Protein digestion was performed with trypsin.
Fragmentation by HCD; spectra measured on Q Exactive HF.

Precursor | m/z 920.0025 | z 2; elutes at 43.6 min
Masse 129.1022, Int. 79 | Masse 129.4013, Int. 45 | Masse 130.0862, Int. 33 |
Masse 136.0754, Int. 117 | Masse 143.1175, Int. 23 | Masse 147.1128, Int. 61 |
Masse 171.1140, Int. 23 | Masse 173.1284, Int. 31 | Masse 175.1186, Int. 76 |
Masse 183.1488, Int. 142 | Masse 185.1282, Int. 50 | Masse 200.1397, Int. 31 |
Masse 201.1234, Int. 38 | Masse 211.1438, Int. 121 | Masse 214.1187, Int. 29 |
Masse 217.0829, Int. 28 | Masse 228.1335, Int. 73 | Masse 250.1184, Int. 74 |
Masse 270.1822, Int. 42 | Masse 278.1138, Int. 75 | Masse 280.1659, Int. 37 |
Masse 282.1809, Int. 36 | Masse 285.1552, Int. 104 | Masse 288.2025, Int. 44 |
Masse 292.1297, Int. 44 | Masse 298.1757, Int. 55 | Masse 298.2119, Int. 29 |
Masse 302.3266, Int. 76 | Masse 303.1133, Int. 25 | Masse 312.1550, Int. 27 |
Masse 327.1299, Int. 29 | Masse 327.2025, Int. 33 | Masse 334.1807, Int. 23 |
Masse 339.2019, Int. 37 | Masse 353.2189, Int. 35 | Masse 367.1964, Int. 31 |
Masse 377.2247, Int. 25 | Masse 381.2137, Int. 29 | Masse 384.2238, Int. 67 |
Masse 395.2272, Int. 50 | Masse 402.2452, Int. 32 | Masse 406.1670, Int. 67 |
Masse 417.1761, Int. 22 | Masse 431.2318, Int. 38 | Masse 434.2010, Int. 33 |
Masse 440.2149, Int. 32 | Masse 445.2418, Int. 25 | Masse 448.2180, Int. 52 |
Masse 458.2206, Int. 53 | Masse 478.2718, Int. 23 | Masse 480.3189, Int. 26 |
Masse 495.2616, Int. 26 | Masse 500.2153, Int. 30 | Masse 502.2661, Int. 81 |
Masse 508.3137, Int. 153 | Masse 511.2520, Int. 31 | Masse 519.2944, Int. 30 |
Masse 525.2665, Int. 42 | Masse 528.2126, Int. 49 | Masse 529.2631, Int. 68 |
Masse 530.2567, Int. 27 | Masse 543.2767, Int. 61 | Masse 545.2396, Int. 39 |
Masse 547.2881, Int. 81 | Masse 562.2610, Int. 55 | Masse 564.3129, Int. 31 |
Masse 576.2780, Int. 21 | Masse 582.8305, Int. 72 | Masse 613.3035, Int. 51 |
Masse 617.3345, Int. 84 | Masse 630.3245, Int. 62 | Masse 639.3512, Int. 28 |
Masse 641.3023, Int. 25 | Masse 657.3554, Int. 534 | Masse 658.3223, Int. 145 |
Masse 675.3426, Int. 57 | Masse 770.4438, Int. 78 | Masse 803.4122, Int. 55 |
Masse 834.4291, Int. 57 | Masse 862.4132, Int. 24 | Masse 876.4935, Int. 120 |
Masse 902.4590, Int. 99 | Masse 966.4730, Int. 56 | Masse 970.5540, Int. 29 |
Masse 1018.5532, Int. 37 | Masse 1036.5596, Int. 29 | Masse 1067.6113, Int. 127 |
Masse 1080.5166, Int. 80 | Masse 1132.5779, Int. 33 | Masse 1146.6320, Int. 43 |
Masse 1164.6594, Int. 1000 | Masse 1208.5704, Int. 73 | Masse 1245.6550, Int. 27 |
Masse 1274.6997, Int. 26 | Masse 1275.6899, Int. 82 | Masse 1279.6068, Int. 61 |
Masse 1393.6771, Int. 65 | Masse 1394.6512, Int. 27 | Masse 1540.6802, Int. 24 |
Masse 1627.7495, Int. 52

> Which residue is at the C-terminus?
Lysine [K].

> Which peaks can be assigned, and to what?
a2: 129.1022
y1-NH3: 130.0862
Imm-Y: 136.0754
int. GI-CO: 143.1175
y1: 147.1128
int. GI: 171.1140
int. IP-CO: 183.1488
int. LA: 185.1282
y2-H2O: 200.1397
y2-NH3: 201.1234
int. IP: 211.1438
int. IN: 228.1335
int. NY-CO: 250.1184
b3: 270.1822
int. NY: 278.1138
int. PTV-H2O: 280.1659
int. GIN: 285.1552
int. YQ: 292.1297
int. PTV: 298.1757
int. PGGD: 327.1299
b4-NH3: 367.1964
b4: 384.2238
int. PPTV: 395.2272
int. PGGDL: 440.2149
int. GINY: 448.2180
int. PPTVI: 508.3137
int. PGGDLA: 511.2520
a5: 519.2944
b5-NH3: 530.2567
y6-NH3: 543.2767
b5: 547.2881
y12²⁺: 582.8305
y7-H2O: 639.3512
y7: 657.3554
b6-NH3: 658.3223
b6: 675.3426
y8: 770.4438
y10: 970.5540
y11: 1067.6113
y12: 1164.6594
y13-H2O: 1274.6997
y13-NH3: 1275.6899

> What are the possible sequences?
VGINYQPPTVIPGGDLAK
Match probability: 0.99

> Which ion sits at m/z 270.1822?
What appears at m/z 270.1822 is b3, namely the first 3 residues (VGI), charge 1+.